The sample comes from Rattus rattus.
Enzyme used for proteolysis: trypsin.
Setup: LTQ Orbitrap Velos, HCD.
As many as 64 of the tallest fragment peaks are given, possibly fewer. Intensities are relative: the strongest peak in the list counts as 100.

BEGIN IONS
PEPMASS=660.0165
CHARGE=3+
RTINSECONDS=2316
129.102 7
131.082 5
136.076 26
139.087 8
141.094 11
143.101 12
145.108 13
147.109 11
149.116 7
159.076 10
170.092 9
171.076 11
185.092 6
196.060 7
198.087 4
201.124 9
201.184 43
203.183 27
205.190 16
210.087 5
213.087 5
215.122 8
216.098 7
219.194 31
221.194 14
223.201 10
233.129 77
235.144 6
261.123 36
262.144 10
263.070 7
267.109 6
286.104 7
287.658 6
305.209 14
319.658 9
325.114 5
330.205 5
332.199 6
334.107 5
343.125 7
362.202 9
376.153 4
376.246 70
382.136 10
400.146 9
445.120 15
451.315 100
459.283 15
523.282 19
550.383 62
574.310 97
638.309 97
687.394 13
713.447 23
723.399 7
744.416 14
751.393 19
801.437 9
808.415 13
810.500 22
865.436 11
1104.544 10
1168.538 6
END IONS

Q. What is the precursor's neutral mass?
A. Using (m/z − 1.00728) × 3, the mass is 1977.028 Da.

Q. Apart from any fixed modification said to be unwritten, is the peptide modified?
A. Yes. Mods: an iTRAQ 8-plex tag on the N-terminus, oxidation on M2 and an iTRAQ 8-plex tag on K13.

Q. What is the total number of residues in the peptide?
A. Length: 13 residues.

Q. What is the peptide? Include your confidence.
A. (+304.21)-AM(+15.99)DIGGTSDPYVK(+304.21) - 0.99

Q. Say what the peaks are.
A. 136.076: Imm-Y | 198.087: int. GGT-H2O | 216.098: int. GGT | 305.209: whole tag | 376.153: int. M(+15.99)DI | 376.246: b1+ | 451.315: y1+ | 459.283: b2-CH4SO+ | 523.282: b2+ | 550.383: y2+ | 574.310: b3-CH4SO+ | 638.309: b3+ | 687.394: b4-CH4SO+ | 713.447: y3+ | 723.399: a4+ | 744.416: b5-CH4SO+ | 751.393: b4+ | 801.437: b6-CH4SO+ | 808.415: b5+ | 810.500: y4+ | 865.436: b6+ | 1104.544: b9-CH4SO+ | 1168.538: b9+

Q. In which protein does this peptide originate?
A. Synaptotagmin-7 (Syt7, Q62747, Rattus norvegicus), residues 295 to 307.

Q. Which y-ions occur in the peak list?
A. y1, y2, y3 and y4.

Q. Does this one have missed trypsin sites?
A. No site was missed.

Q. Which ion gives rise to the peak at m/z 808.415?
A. The ion at m/z 808.415 is b5+, corresponding to the first 5 residues (AMDIG), charge 1+.